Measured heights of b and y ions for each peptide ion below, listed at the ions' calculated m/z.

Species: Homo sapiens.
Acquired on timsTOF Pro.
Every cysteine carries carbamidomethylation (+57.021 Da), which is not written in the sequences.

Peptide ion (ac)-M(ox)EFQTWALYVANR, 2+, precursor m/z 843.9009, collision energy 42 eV
{695.271, 100%} = b5, {735.415, 75%} = y6, {806.452, 88%} = y7, {881.350, 49%} = b6, {992.531, 49%} = y8

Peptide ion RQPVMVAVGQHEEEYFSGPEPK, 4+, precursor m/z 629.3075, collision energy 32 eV
{244.166, 100%} = y2, {481.288, 44%} = b4, {527.282, 26%} = y5, {612.329, 33%} = b5, {614.314, 41%} = y6,
{656.291, 74%} = y11^2+, {724.820, 52%} = y12^2+, {761.383, 12%} = y7, {782.434, 72%} = b7, {795.888, 64%} = b14^2+,
{902.413, 56%} = y16^2+, {951.947, 37%} = y17^2+, {1017.467, 49%} = y18^2+, {1066.583, 26%} = b10

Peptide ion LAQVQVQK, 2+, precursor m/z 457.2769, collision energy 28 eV
{275.171, 100%} = y2, {313.187, 73%} = b3, {374.240, 48%} = y3, {502.298, 56%} = y4, {540.314, 56%} = b5,
{601.367, 51%} = y5, {729.425, 11%} = y6, {800.462, 80%} = y7

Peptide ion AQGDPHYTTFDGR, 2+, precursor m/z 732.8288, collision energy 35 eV
{232.140, 100%} = y2, {469.204, 52%} = b5, {595.283, 45%} = y5, {606.263, 48%} = b6, {696.331, 53%} = y6,
{769.326, 47%} = b7, {859.394, 39%} = y7, {870.374, 32%} = b8, {996.453, 12%} = y8, {1093.506, 12%} = y9,
{1233.517, 40%} = b11, {1265.555, 47%} = y11

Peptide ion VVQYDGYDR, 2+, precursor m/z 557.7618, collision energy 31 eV
{510.231, 100%} = y4, {625.258, 96%} = y5, {662.314, 91%} = b6, {788.321, 88%} = y6, {916.380, 47%} = y7,
{1015.448, 100%} = y8

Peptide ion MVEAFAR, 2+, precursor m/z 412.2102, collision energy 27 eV
{393.224, 18%} = y3, {431.196, 24%} = b4, {464.262, 14%} = y4, {578.264, 10%} = b5, {593.304, 100%} = y5,
{692.373, 70%} = y6

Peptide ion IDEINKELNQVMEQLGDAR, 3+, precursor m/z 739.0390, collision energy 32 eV
{246.156, 29%} = y2, {358.161, 38%} = b3, {418.204, 35%} = y4, {471.245, 31%} = b4, {531.289, 61%} = y5,
{585.288, 37%} = b5, {599.309, 31%} = b10^2+, {659.347, 39%} = y6, {713.383, 43%} = b6, {714.364, 72%} = b12^2+,
{788.390, 41%} = y7, {842.425, 19%} = b7, {899.456, 41%} = b15^2+, {919.430, 100%} = y8, {985.480, 10%} = b17^2+,
{993.999, 36%} = y17^2+, {1018.499, 35%} = y9, {1051.513, 4%} = y18^2+, {1069.552, 40%} = b9, {1146.557, 33%} = y10,
{1197.611, 35%} = b10, {1260.600, 24%} = y11

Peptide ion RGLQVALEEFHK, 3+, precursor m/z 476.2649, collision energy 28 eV
{431.240, 37%} = y3, {455.272, 42%} = b4, {554.341, 100%} = b5, {560.283, 35%} = y4, {625.378, 46%} = b6,
{689.325, 64%} = y5, {802.409, 36%} = y6, {873.446, 39%} = y7

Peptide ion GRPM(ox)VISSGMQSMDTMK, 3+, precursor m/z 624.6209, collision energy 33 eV
{379.201, 86%} = y3, {379.205, 100%} = b7^2+, {451.232, 95%} = b9^2+, {458.218, 51%} = b4, {486.203, 69%} = y8^2+,
{494.228, 76%} = y4, {557.286, 50%} = b5, {558.230, 18%} = y10^2+, {624.297, 76%} = b12^2+, {625.268, 56%} = y5,
{670.370, 45%} = b6, {712.300, 83%} = y6, {757.403, 88%} = b7, {840.359, 59%} = y7, {844.435, 45%} = b8,
{901.456, 42%} = b9, {971.399, 21%} = y8, {1032.496, 50%} = b10, {1115.453, 23%} = y10

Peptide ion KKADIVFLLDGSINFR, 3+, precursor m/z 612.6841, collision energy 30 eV
{436.230, 56%} = y3, {549.314, 47%} = y4, {556.345, 41%} = b5, {572.342, 55%} = b10^2+, {636.346, 37%} = y5,
{655.414, 45%} = b6, {693.368, 100%} = y6, {802.482, 89%} = b7, {808.395, 94%} = y7, {915.566, 61%} = b8,
{921.479, 76%} = y8, {1034.563, 36%} = y9

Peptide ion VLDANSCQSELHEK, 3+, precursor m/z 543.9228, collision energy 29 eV
{413.214, 100%} = y3, {435.719, 20%} = y7^2+, {526.298, 59%} = y4, {559.251, 49%} = y9^2+, {616.272, 32%} = y10^2+,
{655.341, 28%} = y5, {709.304, 60%} = y12^2+, {742.328, 11%} = b13^2+, {742.373, 69%} = y6, {765.846, 69%} = y13^2+,
{870.432, 19%} = y7, {1030.462, 27%} = y8, {1117.494, 18%} = y9, {1302.574, 36%} = y11

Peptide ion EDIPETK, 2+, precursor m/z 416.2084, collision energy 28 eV
{245.077, 10%} = b2, {248.160, 100%} = y2, {377.203, 30%} = y3, {474.256, 38%} = y4, {587.340, 23%} = y5,
{702.367, 20%} = y6

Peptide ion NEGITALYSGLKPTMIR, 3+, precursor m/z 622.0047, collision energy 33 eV
{301.114, 60%} = b3, {429.765, 83%} = y7^2+, {583.324, 100%} = y10^2+, {617.344, 58%} = y5, {639.866, 85%} = y11^2+,
{675.384, 89%} = y12^2+, {723.385, 70%} = b14^2+, {725.908, 96%} = y13^2+, {745.439, 45%} = y6, {810.961, 86%} = y15^2+,
{858.523, 54%} = y7, {875.482, 87%} = y16^2+, {915.544, 26%} = y8, {949.463, 17%} = b9, {1002.576, 65%} = y9,
{1165.640, 70%} = y10, {1278.724, 18%} = y11

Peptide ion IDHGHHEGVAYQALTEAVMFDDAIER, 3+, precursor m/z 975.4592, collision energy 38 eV
{488.283, 72%} = y4, {491.728, 84%} = b9^2+, {603.310, 44%} = y5, {608.778, 100%} = b11^2+, {672.808, 87%} = b12^2+,
{708.326, 82%} = b13^2+, {718.337, 49%} = y6, {764.868, 50%} = b14^2+, {815.392, 61%} = b15^2+, {826.359, 54%} = b7,
{865.405, 41%} = y7, {879.913, 70%} = b16^2+, {883.381, 40%} = b8, {915.432, 73%} = b17^2+, {964.966, 63%} = b18^2+,
{971.964, 94%} = y17^2+, {982.449, 32%} = b9, {996.445, 75%} = y8, {1030.486, 44%} = b19^2+, {1095.514, 32%} = y9,
{1161.534, 80%} = b21^2+, {1166.551, 51%} = y10, {1295.594, 24%} = y11, {1396.641, 44%} = y12